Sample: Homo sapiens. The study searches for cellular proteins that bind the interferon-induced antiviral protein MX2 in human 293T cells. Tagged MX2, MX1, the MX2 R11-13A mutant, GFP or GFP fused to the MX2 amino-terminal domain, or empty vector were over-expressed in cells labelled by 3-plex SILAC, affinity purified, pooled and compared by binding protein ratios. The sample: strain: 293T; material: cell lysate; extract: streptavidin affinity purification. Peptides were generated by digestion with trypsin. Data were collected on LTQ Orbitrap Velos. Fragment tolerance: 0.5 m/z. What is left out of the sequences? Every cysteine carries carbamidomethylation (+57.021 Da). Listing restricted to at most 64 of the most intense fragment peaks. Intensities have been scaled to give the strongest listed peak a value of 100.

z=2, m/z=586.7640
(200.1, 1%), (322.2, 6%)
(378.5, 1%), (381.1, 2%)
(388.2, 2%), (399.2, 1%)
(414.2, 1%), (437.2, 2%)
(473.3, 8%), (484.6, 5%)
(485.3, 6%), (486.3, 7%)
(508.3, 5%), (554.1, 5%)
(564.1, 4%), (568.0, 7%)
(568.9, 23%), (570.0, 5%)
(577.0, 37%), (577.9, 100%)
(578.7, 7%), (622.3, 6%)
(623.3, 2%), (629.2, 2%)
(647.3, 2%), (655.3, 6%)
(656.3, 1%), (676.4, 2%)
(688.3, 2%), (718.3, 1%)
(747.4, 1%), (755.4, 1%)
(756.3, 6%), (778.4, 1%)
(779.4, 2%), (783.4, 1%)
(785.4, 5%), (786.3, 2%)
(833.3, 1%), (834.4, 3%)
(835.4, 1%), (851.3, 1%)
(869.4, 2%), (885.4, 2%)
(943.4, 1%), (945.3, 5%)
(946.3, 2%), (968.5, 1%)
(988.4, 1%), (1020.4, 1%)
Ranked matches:
1) EGTETFADHR(+10) - near certain
PTMs: a heavy SILAC label on R10
Formula: C42[13C]6H71N11[15N]4O19
Monoisotopic mass: 1171.5133 Da
Error: +0.1 ppm
Bonds covered: 5 of 9
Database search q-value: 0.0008
Source protein: Talin-1 (TLN1, Q9Y490)
Precursor neutral mass: 1171.513 Da
Fragment annotation: p-H2O²⁺ at 577.9; y5 at 655.3; y2 at 322.2; y6 at 756.3; y4 at 508.3; y3 at 437.2; y5 M+1 at 656.3